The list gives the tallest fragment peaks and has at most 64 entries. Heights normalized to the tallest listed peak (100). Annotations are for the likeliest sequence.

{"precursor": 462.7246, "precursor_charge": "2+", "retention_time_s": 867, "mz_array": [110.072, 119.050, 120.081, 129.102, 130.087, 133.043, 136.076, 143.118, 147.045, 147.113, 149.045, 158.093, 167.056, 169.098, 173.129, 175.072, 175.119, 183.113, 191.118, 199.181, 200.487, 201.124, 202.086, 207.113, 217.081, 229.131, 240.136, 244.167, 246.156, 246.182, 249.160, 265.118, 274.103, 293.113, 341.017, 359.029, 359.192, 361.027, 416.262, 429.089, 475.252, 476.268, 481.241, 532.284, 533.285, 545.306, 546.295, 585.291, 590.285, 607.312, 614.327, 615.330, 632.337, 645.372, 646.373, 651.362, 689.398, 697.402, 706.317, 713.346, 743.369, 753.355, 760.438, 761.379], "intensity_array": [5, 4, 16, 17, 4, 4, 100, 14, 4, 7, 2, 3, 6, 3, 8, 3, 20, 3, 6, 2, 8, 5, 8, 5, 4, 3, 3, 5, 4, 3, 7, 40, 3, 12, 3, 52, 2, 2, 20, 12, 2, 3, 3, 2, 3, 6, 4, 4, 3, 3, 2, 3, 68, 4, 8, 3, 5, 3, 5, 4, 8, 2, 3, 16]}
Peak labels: Y immonium 136.076, y1-NH3 158.093, y1 175.119, int(ES) 217.081, y2-NH3 229.131, y2 246.156, a2 265.118, int(SEG) 274.103, b2 293.113, y4 416.262, y5 545.306, y6-H2O 614.327, y6 632.337, y7-H2O 743.369, y7 761.379
Peptide call: YESEGIAR
Estimated confidence: confident, 99%
Elemental formula: C39H61N11O15
Calculated monoisotopic mass: 923.4349 Da
Error: -0.2 ppm
Source protein: Myosin heavy chain, muscle (GEV33_005107, A0A8J6HQ90)
Organism: Tenebrio molitor
Neutral mass: 923.435 Da

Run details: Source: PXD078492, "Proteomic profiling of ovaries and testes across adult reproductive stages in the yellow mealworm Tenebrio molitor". The sample comes from Tenebrio molitor. Sample details: material: ovary; time: 1 days post-eclosion. The peptides result from digestion with trypsin. The measurements used Q Exactive HF as the mass spectrometer and HCD for fragmentation.